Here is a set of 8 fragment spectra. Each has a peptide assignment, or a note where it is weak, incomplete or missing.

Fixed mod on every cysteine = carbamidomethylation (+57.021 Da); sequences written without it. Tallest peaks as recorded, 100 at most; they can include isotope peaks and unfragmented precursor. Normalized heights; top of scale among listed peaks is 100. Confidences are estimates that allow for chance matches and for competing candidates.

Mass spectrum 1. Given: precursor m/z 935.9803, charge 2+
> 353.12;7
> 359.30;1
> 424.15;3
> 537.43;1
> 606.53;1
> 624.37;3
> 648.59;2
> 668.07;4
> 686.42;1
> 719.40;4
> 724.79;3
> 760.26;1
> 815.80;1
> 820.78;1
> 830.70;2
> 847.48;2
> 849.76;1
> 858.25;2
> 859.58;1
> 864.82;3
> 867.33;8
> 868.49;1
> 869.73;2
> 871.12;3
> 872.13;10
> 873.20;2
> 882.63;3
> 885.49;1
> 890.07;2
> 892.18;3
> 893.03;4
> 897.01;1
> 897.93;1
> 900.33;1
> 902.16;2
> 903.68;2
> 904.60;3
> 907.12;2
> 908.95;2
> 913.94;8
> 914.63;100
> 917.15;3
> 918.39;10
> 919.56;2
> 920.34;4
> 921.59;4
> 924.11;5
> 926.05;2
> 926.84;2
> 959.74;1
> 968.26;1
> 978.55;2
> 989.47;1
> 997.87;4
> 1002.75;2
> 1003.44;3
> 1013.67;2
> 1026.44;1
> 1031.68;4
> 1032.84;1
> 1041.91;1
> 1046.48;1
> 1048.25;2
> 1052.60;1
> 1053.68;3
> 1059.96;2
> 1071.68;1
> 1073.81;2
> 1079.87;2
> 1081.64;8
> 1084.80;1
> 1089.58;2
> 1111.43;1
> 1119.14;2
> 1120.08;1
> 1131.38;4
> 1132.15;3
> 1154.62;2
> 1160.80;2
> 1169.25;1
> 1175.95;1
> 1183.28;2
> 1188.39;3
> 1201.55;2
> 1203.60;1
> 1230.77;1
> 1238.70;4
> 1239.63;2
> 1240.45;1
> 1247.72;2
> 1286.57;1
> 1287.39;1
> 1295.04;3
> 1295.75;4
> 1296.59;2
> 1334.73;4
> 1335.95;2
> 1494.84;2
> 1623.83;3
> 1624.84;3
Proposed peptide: [Ammonia-loss]-QLQALSSELAQARDETK
How sure: 99%
Modifications: ammonia loss on the N-terminus | Calculated monoisotopic mass: 1869.9432 Da | Precursor mass error: +1.5 ppm | Intensity explained: 16% | Order not shown by the fragments: Q1-Q3, S7-E8, A12-D14, T16-K17
Fragment matches:
719.40  y6
847.48  y7
918.39  y8
1031.68  y9
1247.72  y11
1334.73  y12
668.07  y12++
353.12  b3
424.15  b4
624.37  b6
1494.84  b14
1623.83  b15
1013.67  y9-H2O
919.56  y8 isotope
1032.84  y9 isotope
1624.84  b15 isotope

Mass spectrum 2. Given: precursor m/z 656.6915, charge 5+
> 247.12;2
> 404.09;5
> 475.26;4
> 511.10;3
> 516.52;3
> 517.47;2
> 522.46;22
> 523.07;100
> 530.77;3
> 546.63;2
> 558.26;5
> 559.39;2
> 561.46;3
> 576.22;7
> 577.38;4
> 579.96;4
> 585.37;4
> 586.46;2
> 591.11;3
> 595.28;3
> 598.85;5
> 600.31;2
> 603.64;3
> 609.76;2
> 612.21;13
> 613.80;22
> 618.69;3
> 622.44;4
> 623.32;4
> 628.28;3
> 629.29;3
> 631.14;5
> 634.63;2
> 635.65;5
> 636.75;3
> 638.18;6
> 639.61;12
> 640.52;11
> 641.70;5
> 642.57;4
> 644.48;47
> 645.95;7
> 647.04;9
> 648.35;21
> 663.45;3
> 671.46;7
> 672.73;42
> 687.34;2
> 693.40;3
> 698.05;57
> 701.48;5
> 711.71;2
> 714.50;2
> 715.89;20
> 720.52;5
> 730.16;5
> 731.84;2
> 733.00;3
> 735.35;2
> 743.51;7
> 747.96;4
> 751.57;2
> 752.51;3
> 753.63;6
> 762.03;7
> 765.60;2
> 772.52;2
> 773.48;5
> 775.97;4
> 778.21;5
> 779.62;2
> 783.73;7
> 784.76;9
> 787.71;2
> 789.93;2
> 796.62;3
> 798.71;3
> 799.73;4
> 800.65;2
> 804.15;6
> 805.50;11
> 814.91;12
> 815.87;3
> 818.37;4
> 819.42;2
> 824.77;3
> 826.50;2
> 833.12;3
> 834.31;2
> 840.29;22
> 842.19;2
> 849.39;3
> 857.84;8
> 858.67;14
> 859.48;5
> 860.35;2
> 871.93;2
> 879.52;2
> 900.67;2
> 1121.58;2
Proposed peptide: none found

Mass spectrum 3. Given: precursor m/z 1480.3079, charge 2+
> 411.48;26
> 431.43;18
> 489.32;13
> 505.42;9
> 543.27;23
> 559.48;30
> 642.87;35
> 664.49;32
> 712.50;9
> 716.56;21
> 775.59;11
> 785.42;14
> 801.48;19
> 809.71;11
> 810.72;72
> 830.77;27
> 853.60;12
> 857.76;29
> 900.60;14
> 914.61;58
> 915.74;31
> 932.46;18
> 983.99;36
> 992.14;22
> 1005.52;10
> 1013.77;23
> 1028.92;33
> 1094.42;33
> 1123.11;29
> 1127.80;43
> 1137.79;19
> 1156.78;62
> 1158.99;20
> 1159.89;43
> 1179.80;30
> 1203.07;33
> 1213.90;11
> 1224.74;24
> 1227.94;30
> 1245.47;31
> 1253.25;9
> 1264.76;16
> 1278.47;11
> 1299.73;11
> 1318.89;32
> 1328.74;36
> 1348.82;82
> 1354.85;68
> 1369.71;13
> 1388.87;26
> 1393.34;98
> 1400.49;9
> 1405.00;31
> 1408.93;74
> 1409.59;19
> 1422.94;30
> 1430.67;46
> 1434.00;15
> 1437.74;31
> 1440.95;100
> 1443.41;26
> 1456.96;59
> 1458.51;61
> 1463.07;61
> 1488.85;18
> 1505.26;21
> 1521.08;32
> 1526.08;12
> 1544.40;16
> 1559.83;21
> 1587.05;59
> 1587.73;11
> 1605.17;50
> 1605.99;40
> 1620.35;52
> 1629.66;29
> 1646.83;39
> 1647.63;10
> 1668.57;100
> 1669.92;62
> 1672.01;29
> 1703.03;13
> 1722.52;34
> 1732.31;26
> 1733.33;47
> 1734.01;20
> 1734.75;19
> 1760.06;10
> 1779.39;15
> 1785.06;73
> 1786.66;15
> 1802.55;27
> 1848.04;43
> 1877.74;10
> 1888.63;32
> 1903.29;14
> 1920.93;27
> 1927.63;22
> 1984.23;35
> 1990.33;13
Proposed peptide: no confident match

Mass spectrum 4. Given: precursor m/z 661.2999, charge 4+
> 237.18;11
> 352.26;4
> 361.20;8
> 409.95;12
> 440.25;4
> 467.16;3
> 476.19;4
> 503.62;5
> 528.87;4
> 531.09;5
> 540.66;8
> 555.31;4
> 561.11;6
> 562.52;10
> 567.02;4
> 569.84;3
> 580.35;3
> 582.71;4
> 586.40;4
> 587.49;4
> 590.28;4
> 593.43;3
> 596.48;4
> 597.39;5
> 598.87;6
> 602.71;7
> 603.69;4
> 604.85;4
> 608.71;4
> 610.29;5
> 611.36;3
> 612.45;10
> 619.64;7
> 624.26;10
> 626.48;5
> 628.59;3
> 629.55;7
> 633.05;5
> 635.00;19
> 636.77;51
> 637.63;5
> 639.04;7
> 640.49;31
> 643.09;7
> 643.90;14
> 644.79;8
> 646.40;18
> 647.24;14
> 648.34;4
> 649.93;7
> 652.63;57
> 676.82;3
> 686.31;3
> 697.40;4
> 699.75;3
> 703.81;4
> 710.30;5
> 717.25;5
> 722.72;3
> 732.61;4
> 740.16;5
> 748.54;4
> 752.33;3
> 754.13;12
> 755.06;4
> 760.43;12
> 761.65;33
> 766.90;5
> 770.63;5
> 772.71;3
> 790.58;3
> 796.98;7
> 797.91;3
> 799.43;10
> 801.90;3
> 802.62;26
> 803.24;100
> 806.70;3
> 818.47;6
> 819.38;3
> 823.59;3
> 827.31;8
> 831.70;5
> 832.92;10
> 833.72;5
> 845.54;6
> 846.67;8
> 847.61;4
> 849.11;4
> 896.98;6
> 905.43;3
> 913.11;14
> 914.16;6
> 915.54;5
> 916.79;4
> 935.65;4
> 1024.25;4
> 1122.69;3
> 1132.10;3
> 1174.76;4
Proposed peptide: T[Phospho]EM[Oxidation]ENEFVLIKKDVDEAYMNK
How sure: 55%
Could also be: TEM[Oxidation]ENEFVLIKKDVDEAY[Phospho]MNK (35%)
The site of the modification is ambiguous.
Fragment matches, taking the likeliest candidate:
555.31  y4
832.92  b20+++
640.49  b16-H3PO4+++
636.77  precursor-H3PO4++++

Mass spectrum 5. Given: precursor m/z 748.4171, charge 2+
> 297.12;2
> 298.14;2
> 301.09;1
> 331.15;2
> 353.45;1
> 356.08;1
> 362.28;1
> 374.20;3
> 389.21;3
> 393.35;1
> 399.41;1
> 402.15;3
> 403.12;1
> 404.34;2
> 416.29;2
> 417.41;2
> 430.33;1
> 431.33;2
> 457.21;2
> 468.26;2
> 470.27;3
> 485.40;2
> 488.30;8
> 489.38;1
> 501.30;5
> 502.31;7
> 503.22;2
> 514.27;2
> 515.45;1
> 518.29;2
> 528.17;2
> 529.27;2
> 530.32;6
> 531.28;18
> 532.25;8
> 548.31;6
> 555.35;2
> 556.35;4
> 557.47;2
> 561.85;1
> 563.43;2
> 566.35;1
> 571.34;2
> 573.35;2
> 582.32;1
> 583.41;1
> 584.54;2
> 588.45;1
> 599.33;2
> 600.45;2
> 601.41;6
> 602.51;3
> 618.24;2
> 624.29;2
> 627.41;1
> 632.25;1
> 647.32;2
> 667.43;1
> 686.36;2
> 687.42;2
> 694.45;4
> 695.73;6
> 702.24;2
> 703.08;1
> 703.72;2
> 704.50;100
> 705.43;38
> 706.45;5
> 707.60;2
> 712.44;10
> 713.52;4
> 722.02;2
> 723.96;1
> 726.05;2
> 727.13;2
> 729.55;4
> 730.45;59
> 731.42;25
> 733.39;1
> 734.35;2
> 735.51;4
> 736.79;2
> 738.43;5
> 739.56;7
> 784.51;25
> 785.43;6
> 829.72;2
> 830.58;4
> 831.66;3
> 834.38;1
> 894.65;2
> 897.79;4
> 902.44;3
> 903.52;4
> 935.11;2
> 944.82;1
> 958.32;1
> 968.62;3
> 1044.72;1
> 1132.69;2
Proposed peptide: none found

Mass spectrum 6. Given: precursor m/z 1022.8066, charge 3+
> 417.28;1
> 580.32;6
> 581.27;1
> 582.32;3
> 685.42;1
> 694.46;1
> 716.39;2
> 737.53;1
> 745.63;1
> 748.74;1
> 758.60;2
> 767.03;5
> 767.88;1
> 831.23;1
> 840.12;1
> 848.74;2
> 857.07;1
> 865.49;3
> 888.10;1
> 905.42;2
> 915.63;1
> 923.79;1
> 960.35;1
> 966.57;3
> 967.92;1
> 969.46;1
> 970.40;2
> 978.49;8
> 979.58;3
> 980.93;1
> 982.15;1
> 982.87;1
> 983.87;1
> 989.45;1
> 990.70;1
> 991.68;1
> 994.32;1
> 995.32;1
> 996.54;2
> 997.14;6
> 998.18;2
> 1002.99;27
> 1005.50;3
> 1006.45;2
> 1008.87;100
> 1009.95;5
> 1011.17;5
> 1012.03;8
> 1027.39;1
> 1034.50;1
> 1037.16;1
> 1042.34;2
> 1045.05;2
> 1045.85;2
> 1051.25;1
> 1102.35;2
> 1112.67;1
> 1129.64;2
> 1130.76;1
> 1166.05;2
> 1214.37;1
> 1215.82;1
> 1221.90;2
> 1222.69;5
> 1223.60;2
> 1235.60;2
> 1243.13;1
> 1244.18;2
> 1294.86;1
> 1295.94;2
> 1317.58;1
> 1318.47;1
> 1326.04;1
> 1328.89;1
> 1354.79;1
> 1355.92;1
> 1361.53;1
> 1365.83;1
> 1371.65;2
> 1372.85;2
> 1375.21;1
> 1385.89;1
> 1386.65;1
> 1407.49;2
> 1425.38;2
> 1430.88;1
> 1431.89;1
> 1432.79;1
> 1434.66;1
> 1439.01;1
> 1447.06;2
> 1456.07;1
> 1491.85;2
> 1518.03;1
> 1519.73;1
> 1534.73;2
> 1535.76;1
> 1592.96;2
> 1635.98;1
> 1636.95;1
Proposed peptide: no peptide assigned

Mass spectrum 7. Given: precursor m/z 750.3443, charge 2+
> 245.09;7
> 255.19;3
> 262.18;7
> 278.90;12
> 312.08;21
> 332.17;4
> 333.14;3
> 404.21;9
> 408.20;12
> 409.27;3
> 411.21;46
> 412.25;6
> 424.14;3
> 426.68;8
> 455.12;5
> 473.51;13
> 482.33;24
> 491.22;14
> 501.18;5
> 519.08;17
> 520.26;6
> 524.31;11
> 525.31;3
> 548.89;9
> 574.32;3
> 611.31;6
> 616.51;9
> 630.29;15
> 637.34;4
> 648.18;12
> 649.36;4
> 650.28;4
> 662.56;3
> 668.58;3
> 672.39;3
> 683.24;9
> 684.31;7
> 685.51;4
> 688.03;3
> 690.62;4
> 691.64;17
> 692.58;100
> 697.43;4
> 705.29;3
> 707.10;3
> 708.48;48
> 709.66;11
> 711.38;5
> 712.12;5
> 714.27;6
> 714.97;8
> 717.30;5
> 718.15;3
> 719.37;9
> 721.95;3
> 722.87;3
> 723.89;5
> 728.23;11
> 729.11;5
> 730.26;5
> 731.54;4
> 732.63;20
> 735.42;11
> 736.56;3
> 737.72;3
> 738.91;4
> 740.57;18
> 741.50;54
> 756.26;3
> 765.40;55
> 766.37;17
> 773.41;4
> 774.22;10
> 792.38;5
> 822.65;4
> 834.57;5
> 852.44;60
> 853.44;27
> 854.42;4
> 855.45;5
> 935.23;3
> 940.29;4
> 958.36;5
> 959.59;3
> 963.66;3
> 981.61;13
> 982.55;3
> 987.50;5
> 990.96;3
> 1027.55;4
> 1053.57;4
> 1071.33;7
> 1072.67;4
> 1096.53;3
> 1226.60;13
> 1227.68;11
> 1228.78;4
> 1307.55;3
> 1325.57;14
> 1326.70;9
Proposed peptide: [Ammonia-loss]-QEYDESGPSIVHR
How sure: 99%
Modifications: ammonia loss on the N-terminus | Calculated monoisotopic mass: 1498.6688 Da | Precursor mass error: +3.5 ppm | Intensity explained: 55% | Order not shown by the fragments: Q1-Y3
Fragment matches:
312.08  y2
411.21  y3
524.31  y4
611.31  y5
708.48  y6
765.40  y7
852.44  y8
426.68  y8++
981.61  y9
1096.53  y10
548.89  y10++
404.21  b3
519.08  b4
648.18  b5
792.38  b7
1325.57  b12
482.33  y9-H2O++
501.18  b4-H2O
717.30  b6-H2O
774.22  b7-H2O
958.36  b9-H2O
1071.33  b10-H2O
1307.55  b12-H2O
491.22  y9++ or a4
630.29  y11++ or b5-H2O
741.50  precursor-H2O++
412.25  y3 isotope
520.26  b4 isotope
525.31  y4 isotope
649.36  b5 isotope
709.66  y6 isotope
766.37  y7 isotope
853.44  y8 isotope
982.55  y9 isotope
1326.70  b12 isotope

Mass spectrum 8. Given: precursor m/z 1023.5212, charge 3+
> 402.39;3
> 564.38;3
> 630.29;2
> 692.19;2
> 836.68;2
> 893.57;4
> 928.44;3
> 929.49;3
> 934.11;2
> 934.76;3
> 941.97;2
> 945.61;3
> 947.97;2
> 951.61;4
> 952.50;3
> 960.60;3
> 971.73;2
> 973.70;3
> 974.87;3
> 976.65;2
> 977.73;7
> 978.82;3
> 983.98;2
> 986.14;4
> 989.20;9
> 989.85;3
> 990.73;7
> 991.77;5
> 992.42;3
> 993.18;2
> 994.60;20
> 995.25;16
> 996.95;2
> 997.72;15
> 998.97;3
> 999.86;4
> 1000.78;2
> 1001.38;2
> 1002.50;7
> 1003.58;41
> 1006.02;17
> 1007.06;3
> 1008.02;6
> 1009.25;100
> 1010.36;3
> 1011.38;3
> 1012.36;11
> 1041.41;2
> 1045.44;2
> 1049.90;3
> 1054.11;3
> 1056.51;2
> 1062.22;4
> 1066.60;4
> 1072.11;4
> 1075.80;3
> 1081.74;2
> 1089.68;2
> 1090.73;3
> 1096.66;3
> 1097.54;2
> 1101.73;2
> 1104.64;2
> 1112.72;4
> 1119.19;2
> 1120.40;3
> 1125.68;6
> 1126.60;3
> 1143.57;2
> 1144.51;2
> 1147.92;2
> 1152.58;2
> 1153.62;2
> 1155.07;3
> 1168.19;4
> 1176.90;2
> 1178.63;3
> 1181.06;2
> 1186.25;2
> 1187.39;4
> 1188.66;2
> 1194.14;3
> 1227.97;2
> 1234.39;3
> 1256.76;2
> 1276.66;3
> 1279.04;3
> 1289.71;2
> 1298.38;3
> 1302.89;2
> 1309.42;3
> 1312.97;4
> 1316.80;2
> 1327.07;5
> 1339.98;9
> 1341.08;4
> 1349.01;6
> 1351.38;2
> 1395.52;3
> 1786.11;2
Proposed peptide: no reliable match

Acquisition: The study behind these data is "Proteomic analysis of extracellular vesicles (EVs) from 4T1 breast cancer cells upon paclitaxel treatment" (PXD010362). organism=Mus musculus. The measurements were made on LTQ Orbitrap Elite. Low-resolution MS/MS; allow 0.5 m/z on fragment masses.